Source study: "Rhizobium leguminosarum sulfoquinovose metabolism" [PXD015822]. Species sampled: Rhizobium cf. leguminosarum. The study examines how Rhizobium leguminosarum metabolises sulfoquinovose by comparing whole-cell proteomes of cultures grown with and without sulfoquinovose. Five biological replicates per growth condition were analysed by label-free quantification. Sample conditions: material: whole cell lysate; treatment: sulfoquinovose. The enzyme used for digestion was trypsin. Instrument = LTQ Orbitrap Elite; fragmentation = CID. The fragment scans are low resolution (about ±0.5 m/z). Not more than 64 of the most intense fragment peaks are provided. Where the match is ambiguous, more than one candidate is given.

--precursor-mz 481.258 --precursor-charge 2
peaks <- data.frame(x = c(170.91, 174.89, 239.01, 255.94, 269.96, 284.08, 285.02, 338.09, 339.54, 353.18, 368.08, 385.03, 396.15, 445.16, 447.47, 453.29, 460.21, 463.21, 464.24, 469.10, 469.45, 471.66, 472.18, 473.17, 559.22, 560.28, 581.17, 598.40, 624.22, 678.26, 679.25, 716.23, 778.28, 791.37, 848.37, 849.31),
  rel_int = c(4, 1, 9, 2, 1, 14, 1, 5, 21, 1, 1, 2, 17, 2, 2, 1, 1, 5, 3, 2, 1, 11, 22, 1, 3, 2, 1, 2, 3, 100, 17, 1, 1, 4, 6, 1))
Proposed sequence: IGIPNEYR
How sure: secure
Modifications: none
Monoisotopic mass: 960.5029 Da
Explained intensity: 78%
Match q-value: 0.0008
Measured neutral mass: 960.501 Da
Residues the ladder does not order: P4-E6, Y7-R8
Annotation:
b2: 170.91
b3: 284.08
y2: 338.09
y5^2: 339.54
y6^2: 396.15
precursor-H2O^2: 472.18
b6: 624.22
y5: 678.26
y5 iso1: 679.25
y6: 791.37
y7: 848.37
y7 iso1: 849.31